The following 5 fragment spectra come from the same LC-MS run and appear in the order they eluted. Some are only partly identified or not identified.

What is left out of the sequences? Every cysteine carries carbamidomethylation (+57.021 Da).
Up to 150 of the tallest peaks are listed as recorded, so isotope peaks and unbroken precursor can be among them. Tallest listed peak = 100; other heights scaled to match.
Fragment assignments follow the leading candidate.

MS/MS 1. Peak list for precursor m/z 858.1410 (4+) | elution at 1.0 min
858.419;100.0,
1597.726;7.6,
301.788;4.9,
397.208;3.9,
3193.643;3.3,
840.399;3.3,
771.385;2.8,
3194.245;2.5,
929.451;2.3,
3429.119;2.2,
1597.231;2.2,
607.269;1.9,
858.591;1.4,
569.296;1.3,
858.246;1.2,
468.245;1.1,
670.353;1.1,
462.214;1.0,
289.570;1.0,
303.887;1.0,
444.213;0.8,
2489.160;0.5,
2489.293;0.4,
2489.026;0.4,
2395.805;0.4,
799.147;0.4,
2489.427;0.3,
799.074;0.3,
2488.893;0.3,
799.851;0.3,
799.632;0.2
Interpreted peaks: -
ID: no reliable match
Observed mass: 3428.535 Da

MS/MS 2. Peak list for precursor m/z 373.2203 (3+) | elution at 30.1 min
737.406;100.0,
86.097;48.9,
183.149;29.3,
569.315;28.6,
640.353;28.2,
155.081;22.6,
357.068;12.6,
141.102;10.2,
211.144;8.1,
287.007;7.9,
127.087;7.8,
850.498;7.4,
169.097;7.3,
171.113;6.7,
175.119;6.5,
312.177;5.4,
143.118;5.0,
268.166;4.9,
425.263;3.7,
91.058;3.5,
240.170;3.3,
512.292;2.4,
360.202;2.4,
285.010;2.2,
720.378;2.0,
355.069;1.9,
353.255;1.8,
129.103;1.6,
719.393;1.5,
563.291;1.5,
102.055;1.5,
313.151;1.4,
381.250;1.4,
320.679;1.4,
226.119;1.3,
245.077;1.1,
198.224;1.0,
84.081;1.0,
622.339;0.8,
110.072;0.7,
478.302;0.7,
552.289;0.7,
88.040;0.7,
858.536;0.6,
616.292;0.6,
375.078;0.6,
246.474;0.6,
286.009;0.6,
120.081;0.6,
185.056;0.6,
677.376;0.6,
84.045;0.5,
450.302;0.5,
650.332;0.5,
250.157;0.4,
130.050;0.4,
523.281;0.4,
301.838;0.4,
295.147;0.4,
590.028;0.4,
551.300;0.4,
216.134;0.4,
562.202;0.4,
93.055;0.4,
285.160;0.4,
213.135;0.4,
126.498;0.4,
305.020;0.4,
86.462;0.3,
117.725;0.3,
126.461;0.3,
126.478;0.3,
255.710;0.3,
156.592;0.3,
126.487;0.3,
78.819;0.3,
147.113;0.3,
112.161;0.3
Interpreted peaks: -
ID: none found
Observed mass: 1116.639 Da

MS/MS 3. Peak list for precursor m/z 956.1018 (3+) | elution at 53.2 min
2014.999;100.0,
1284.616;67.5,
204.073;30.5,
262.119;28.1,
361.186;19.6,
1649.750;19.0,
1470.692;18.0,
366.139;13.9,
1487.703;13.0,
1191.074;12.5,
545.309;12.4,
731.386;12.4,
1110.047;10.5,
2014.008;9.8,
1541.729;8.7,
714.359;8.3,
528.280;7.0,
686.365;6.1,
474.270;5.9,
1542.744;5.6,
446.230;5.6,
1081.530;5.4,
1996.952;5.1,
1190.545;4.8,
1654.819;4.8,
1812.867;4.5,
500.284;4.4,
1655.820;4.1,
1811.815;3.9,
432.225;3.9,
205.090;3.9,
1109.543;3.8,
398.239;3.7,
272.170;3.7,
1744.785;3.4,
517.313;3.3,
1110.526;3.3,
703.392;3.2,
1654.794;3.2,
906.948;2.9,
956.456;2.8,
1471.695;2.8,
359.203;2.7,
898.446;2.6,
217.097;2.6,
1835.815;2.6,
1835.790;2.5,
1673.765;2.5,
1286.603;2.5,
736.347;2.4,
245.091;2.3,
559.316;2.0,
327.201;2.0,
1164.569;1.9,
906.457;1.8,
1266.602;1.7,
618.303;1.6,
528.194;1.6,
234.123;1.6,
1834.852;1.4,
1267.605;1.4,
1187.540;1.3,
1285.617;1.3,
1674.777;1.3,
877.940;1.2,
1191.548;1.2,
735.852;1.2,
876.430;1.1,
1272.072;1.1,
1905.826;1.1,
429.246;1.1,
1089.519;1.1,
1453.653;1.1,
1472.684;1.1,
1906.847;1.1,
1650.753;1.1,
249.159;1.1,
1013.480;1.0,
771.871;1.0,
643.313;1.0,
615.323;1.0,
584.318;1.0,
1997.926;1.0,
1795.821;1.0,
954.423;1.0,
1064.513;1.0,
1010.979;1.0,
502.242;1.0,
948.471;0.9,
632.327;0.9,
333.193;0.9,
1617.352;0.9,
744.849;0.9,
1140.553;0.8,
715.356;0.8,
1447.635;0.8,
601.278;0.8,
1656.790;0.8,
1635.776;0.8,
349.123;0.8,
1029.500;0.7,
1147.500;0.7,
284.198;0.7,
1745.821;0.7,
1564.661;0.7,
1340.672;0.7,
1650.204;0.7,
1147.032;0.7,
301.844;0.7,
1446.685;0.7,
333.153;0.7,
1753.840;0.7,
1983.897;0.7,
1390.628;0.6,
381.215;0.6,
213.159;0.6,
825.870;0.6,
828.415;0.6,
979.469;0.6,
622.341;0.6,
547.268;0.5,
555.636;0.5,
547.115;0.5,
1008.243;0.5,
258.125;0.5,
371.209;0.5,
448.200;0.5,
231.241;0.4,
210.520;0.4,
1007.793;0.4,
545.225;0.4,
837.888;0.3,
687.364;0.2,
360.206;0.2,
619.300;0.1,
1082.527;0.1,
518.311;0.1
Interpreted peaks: -
ID: unassigned
Observed mass: 2865.284 Da

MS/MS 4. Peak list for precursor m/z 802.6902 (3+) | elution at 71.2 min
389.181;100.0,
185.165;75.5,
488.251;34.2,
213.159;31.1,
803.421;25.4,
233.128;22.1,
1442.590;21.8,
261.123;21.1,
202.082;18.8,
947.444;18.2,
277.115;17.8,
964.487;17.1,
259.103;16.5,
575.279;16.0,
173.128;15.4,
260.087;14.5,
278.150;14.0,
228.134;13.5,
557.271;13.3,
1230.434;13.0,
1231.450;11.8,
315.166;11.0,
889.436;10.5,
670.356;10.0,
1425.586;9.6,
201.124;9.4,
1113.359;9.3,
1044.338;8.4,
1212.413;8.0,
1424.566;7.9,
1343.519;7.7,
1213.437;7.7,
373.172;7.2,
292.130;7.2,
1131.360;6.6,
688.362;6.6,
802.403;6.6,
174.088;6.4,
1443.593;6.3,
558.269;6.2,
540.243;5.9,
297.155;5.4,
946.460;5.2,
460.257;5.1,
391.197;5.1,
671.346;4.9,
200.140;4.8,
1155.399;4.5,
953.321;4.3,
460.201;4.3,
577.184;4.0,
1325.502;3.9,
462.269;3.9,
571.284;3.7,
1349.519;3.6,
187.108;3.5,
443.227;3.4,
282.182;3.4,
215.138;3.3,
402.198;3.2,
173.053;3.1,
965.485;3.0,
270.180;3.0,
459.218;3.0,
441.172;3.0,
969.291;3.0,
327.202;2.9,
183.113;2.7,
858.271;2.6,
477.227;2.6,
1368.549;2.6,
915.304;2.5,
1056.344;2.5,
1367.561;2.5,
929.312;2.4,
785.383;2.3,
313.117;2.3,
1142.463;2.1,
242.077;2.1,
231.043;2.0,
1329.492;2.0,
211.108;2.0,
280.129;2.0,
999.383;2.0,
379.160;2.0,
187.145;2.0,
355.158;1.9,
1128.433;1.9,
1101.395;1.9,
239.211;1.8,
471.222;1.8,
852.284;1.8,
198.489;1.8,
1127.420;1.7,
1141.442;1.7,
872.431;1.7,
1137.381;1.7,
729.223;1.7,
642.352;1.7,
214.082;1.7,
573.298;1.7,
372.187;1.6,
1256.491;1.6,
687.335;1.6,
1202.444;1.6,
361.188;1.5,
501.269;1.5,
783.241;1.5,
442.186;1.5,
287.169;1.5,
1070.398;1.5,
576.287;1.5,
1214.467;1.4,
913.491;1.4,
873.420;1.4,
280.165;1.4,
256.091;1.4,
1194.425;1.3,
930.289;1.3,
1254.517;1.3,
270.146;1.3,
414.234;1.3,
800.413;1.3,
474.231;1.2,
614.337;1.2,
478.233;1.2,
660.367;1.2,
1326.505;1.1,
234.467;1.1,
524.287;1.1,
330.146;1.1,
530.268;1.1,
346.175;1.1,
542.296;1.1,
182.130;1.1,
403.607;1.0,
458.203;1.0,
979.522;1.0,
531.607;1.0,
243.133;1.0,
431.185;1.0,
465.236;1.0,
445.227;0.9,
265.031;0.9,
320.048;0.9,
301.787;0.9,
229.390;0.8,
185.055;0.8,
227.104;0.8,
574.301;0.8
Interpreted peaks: -
ID: unidentified
Observed mass: 2405.049 Da

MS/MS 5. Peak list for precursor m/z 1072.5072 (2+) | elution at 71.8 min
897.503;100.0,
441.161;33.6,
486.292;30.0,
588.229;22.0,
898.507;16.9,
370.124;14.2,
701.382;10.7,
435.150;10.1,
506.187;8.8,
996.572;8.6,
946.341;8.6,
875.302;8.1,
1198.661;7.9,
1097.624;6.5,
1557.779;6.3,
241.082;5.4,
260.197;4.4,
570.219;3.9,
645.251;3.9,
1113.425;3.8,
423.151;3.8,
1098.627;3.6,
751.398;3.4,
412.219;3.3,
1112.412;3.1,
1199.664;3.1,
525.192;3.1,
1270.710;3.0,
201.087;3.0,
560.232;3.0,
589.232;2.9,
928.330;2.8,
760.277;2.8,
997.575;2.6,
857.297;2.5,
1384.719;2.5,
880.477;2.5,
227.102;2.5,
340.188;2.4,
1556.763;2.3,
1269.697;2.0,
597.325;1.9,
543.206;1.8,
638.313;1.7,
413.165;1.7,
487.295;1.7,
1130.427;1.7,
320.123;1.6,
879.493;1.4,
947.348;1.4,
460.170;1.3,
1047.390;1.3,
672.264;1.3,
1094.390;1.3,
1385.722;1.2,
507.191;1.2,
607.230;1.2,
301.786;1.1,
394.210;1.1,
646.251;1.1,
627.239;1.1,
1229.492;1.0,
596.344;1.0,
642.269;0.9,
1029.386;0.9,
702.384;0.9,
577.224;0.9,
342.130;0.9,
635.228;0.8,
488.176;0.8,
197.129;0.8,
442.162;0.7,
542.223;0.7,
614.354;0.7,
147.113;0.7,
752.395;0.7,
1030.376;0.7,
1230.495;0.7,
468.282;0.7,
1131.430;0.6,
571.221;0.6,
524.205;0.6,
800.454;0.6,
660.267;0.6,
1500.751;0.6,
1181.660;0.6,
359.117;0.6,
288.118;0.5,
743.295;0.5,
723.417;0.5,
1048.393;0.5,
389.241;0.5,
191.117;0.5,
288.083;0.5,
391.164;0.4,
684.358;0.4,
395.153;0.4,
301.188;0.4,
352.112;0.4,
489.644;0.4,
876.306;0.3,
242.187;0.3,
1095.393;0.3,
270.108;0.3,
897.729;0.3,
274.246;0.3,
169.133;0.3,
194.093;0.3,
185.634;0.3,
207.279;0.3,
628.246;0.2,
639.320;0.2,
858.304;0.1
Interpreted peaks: -
ID: not identified
Observed mass: 2143.000 Da

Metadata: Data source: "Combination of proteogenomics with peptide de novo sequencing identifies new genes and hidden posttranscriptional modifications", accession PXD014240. The biological material was derived from Sordaria macrospora. Conditions of this sample: strain: R19027 (wild type); genotype: wild type; genome: PRJNA391581; material: mycelium; time: 7 days; medium: BMM liquid medium; method: trypsin digestion, pH 8. The protein sample was treated with trypsin for digestion.